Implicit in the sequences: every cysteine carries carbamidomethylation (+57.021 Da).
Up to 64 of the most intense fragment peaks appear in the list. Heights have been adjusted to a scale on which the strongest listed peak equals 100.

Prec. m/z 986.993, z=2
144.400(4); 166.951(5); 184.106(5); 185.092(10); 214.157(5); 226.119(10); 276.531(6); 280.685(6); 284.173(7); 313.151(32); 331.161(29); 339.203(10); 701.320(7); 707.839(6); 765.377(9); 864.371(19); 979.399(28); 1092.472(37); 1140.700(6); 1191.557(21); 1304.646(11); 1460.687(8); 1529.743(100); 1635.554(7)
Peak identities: y2 (284.17), y5 (701.32), y6 (864.37), y7 (979.40), y8 (1092.47), y9 (1191.56), y10 (1304.65), y12 (1529.74), y12++ (765.38), b3 (331.16), y11-H2O++ (707.84), b2-H2O (185.09), b3-H2O (313.15), int(PQ) (226.12), int(QLP) (339.20)
Putative peptide: TTQLPQLVLDYCQEHK (99%)
Mods: only the fixed ones; Bond coverage: 9 of 15; Protein match: RNA helicase (LOC113493794, A0A7E5VHD5); Protein's organism: Trichoplusia ni; Neutral mass: 1971.971 Da; Order not shown by the fragments: T1-Q3, P5-Q6, C12-E14, H15-K16

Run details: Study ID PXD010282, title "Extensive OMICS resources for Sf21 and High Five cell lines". The study covers Spodoptera frugiperda and Trichoplusia ni. Conditions of this sample: strain: High Five; material: cells; extract: tryptic peptides, high pH reversed-phase prefractionated; method: MaxQuant Andromeda peak list, HCD FTMS. The protease used was trypsin. Fragment peaks have been charge-reduced to 1+ wherever their charge could be determined.